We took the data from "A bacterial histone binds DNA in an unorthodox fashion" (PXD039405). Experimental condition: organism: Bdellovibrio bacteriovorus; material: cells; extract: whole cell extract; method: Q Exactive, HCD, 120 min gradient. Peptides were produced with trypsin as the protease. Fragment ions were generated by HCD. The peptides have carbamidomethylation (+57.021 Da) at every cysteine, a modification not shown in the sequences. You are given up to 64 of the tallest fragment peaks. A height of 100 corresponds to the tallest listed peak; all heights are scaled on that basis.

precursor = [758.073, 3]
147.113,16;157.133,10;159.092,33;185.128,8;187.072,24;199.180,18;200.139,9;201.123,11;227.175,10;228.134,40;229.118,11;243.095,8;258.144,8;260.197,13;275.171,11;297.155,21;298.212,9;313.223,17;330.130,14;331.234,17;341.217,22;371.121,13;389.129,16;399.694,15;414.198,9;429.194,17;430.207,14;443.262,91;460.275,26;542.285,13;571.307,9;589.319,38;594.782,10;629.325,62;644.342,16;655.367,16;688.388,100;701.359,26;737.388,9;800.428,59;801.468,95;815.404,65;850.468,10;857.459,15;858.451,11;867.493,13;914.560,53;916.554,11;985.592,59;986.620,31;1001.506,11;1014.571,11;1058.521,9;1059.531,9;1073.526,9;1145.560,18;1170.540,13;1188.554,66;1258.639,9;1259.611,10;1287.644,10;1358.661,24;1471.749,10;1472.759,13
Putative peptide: KWDTLGVGESDVALIVEEALK (0.99)
Modifications: none
Formula: C102H166N24O34
Calculated monoisotopic mass: 2271.1998 Da
Matched intensity: 61%
Protein: Nucleotide-utilizing enzyme (cinA, Q6MNP3)
Neutral mass: 2271.197 Da
Order not shown by the fragments: K1-D3, T4-L5, E9-S10
Fragment assignments: 688.388 [y(6)] | 801.468 [y(7)] | 1188.554 [b(11)] | 800.428 [b(7)] | 985.592 [y(9)] | 914.560 [y(8)] | 589.319 [y(5)] | 159.092 [Imm-W] | 701.359 [b(6)] | 460.275 [y(4)] | 1358.661 [b(13)] | 187.072 [internal-GE] | 199.180 [internal-LI-CO] | 313.223 [y(3)-H2O] | 331.234 [y(3)] | 147.113 [y(1)] | 644.342 [b(5)] | 389.129 [internal-GESD] | 857.459 [b(8)] | 330.130 [internal-EEA] | 430.207 [b(3)] | 1472.759 [b(14) 13C] | 260.197 [y(2)] | 1170.540 [b(11)-H2O] | 229.118 [internal-VE] | 201.123 [internal-VE-CO] | 157.133 [internal-AL-CO] | 1471.749 [b(14)] | 594.782 [b(11)²⁺] | 227.175 [internal-LI] | 1287.644 [b(12)] | 1073.526 [b(10)] | 298.212 [internal-ALI] | 571.307 [y(5)-H2O] | 185.128 [internal-AL]